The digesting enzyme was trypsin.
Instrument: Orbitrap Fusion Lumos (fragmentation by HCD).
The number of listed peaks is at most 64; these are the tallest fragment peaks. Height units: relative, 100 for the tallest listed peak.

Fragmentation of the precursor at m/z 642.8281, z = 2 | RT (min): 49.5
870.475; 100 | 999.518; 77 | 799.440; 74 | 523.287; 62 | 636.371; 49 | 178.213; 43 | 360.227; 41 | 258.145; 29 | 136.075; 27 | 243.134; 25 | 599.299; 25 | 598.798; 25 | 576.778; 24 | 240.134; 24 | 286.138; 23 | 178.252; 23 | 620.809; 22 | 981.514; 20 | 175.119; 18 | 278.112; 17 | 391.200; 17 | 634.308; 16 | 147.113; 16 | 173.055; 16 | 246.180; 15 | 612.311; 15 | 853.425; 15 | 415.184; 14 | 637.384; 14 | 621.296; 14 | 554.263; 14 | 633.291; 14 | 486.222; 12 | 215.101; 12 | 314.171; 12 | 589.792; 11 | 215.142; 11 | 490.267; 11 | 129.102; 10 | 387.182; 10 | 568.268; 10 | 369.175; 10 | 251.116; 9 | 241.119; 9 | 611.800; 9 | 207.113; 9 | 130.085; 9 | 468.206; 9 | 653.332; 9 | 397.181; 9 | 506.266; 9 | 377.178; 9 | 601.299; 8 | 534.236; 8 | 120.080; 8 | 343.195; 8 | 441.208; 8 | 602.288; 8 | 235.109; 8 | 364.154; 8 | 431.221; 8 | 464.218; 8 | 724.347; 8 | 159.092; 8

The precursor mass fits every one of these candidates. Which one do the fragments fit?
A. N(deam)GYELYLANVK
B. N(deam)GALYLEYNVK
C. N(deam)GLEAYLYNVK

C, sequence N(deam)GLEAYLYNVK.

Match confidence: almost certain
Ion assignments:
* 870.475 = y7
* 999.518 = y8
* 799.440 = y6
* 523.287 = y4
* 636.371 = y5
* 360.227 = y3
* 258.145 = a3
* 136.075 = imm(Y)
* 243.134 = internal-LE
* 286.138 = b3
* 981.514 = y8-H2O
* 278.112 = internal-YN
* 391.200 = internal-LYN
* 634.308 = prec-NH3²⁺
* 147.113 = y1
* 173.055 = b2
* 246.180 = y2
* 415.184 = b4
* 554.263 = internal-YLYN
* 486.222 = b5
* 314.171 = internal-LEA
* 490.267 = internal-LYNV
* 129.102 = y1-H2O
* 207.113 = internal-AY-CO
* 130.085 = y1-NH3
* 468.206 = b5-H2O
* 506.266 = y4-NH3
* 343.195 = y3-NH3
* 235.109 = internal-AY